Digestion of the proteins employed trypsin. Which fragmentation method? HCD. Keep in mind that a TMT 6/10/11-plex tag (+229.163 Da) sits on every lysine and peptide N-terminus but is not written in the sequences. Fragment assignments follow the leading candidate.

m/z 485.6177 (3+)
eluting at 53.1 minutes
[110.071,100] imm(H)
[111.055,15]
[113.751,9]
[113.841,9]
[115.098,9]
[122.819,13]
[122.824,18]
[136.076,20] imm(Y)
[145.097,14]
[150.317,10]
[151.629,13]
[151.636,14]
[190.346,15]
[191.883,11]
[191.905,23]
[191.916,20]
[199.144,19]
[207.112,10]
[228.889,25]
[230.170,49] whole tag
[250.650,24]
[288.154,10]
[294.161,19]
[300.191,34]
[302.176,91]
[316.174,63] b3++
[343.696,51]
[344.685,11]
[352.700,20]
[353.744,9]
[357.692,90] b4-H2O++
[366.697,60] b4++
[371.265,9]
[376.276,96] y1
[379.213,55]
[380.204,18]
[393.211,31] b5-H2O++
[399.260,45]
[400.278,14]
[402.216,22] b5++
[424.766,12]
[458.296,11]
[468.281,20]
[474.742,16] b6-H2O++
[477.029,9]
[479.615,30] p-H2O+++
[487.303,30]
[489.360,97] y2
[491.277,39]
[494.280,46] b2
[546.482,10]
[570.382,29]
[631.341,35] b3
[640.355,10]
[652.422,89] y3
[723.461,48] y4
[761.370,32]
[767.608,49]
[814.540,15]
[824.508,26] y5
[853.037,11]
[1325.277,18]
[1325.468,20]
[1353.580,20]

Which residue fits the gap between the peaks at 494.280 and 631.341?
The spacing comes out at 137.061. That corresponds to histidine (H), residue mass 137.059.

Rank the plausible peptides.
YTHTAYLK
Match probability: 99%
Alternatives: none close

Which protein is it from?
histidine kinase (BWR10_01230, A0A171J4E4), residues 193 to 200.